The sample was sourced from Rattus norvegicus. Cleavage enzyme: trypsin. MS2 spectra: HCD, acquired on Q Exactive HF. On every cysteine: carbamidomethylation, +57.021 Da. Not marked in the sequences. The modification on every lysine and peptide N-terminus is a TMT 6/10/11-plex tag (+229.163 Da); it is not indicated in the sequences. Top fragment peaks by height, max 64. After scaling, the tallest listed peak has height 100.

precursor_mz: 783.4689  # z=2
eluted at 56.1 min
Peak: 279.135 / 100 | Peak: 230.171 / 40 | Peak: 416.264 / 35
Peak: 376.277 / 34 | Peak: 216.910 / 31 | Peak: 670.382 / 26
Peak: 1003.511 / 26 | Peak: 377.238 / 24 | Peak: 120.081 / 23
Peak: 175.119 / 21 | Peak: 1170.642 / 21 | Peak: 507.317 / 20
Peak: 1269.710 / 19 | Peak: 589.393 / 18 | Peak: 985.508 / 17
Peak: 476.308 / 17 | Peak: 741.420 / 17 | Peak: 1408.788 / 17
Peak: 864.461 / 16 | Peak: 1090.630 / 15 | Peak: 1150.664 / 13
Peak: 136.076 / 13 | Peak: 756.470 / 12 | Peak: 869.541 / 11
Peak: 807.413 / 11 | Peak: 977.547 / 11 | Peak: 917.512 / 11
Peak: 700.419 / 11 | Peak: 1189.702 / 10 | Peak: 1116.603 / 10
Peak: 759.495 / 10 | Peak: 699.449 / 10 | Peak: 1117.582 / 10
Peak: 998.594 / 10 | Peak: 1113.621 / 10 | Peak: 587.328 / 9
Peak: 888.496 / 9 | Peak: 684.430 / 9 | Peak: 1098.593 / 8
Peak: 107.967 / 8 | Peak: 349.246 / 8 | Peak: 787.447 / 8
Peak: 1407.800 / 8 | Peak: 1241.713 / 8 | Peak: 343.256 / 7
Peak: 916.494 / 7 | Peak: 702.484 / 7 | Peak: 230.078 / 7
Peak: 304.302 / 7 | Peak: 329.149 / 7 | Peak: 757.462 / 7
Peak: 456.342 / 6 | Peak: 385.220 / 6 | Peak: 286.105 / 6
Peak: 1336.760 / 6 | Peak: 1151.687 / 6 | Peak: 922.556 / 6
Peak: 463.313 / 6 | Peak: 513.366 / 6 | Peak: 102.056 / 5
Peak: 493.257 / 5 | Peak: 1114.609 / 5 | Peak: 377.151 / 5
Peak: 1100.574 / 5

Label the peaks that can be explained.
immonium F 120.08; immonium Y 136.08; y1 175.12; tag ion 230.17; a1 349.25; b1 377.24; y3 416.26; b2 476.31; b3 589.39; b4 702.48; b5 759.50; y7 864.46; b6 922.56; y8 977.55; y9 1090.63; b8 1150.66; y10 1189.70

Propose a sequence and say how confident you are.
FVLLGYLDQLR, probability 99%

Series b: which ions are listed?
b1, b2, b3, b4, b5, b6 and b8.

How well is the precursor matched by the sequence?
The m/z calculates to 783.4663, so the error is +3.3 ppm.

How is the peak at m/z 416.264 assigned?
m/z 416.264 = y3; the last 3 residues (QLR), charge 1+.